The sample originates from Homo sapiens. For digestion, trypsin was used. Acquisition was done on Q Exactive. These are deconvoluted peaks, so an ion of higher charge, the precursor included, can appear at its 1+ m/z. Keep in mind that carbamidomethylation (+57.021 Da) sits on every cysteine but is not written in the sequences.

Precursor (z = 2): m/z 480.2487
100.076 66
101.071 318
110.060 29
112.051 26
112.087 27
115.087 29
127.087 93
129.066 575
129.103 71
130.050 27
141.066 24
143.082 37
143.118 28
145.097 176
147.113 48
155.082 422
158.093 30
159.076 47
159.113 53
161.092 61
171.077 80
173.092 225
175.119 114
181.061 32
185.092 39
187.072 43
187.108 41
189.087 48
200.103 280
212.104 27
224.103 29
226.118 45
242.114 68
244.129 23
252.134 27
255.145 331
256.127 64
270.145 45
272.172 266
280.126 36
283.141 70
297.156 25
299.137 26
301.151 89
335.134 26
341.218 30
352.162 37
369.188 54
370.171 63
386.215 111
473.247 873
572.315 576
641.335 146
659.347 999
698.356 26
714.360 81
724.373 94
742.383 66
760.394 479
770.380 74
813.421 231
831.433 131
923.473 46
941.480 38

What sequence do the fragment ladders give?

The 2+ precursor at m/z 480.2487 corresponds to a neutral mass of 958.483 Da.

For the y series, read from the C-terminus and start from water plus a proton (19.018):
y1 175.119: +156.101 = R
y2 272.172: +97.053 = P
y3 386.215: +114.043 = N
y4 473.247: +87.032 = S
y5 572.315: +99.068 = V
y6 659.347: +87.032 = S
y7 760.394: +101.047 = T
y8 831.433: +71.039 = A
Taking the last y ion from MH+ leaves 128.06 = tentatively Q, or A + G, order unknown

b series, read from the N-terminus, starting from a proton (1.007):
b ion 129.066: +128.059 = tentatively Q, or A + G, order unknown
b ion 200.103: +71.037 = A
b ion 301.151: +101.048 = T

The steps fix [128.059]ATSVSNPR, where a mass stands for residues that they leave open.

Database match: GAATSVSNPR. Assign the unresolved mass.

128.059 = GA (calculated 128.059)
Whole peptide: calculated 958.483 Da, measured 958.483.

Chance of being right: 99%
Fragment annotation: 175.119 (y1 +R) | 272.172 (y2 +P) | 386.215 (y3 +N) | 473.247 (y4 +S) | 572.315 (y5 +V) | 659.347 (y6 +S) | 760.394 (y7 +T) | 831.433 (y8 +A) | 129.066 (b2 +GA) | 200.103 (b3 +A) | 301.151 (b4 +T) | 158.093 (y1-NH3) | 255.145 (y2-NH3) | 369.188 (y3-NH3) | 641.335 (y6-H2O) | 742.383 (y7-H2O) | 813.421 (y8-H2O) | 283.141 (b4-H2O) | 370.171 (b5-H2O) | 101.071 (a2) | 115.087 (int. AA-CO) | 143.082 (int. AA) | 145.097 (int. AT-CO) | 155.082 (int. AT-H2O) | 159.113 (int. SV-CO) | 161.092 (int. TS-CO) | 171.077 (int. TS-H2O) | 173.092 (int. AT) | 187.108 (int. SV) | 189.087 (int. TS) | 212.104 (int. NP) | 226.118 (int. AAT-H2O) | 244.129 (int. AAT) | 299.137 (int. SNP) | 112.087 (immonium R-NH3)